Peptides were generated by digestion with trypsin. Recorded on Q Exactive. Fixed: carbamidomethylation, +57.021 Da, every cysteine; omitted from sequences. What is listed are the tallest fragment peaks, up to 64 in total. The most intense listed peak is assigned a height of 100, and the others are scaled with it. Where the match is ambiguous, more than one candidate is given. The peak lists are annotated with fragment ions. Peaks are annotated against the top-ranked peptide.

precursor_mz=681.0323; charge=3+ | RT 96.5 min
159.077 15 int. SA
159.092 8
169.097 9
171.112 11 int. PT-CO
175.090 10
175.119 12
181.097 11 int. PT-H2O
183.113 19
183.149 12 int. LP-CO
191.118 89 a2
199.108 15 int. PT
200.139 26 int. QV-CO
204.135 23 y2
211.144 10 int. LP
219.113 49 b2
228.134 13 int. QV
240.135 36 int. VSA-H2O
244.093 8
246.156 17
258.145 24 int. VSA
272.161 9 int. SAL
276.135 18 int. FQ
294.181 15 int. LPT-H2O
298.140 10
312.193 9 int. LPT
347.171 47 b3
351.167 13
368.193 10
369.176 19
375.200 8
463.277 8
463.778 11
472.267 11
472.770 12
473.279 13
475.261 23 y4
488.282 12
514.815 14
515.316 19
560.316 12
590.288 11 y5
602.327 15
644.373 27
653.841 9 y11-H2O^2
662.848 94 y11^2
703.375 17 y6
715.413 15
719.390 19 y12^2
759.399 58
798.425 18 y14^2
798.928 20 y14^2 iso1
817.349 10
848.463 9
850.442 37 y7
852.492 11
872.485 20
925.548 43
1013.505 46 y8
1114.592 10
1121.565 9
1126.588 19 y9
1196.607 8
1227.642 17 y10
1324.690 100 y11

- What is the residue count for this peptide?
  18 residues in total.

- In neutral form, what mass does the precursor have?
  The value is 2040.075 Da, the product of (m/z − 1.00728) and 3.

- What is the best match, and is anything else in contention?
  AFQVSALPTLYFLDRDGK
Confidence: 99%
Likely also present: AMGGEVSNALNQIDGVLEAR (3+, m/z 682.01): y1 175.119, y2 246.156, y3 375.200, y4 488.282, y6 644.373, y7 759.399, b9 817.349, y8 872.485, y10 1114.592